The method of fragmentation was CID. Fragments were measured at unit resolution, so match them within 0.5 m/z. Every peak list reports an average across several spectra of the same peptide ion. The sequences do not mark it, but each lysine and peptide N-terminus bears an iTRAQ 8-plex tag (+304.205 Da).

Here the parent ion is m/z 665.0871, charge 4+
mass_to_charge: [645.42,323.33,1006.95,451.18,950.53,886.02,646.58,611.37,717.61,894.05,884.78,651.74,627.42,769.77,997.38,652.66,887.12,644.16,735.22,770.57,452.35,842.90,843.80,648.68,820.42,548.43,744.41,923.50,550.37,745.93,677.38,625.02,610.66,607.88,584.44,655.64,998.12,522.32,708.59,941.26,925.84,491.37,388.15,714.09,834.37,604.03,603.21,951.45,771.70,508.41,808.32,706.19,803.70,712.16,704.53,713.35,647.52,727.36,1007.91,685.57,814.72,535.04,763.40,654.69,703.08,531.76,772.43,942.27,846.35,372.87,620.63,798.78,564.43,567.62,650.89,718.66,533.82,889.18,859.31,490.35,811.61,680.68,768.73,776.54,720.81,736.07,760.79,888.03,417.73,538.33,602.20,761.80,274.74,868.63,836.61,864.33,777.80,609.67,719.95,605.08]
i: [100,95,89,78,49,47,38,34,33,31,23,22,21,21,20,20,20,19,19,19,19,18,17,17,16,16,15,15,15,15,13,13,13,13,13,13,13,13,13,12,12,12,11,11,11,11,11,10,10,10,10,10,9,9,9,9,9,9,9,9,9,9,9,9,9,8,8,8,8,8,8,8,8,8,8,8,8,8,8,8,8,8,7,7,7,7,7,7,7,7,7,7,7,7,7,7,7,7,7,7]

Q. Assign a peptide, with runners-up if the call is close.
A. WGEMDEDEDLDFLLPPK
ID confidence: very strong, 99%

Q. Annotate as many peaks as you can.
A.
451.18: y1 +K
645.42: y3 +PP
323.33: y3^2
745.93: y10^2
803.70: y11^2 +D
491.37: b1 +W
677.38: b3 +GE
808.32: b4 +M
923.50: b5 +D
648.68: b8^2 +EDE
706.19: b9^2 +D
820.42: b11^2 +LD
894.05: b12^2 +F
950.53: b13^2 +L
1006.95: b14^2 +L
627.42: y3-H2O
548.43: y2 or b2
452.35: y1+i
646.58: y3+i

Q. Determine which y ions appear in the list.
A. y1, y3, y10 and y11.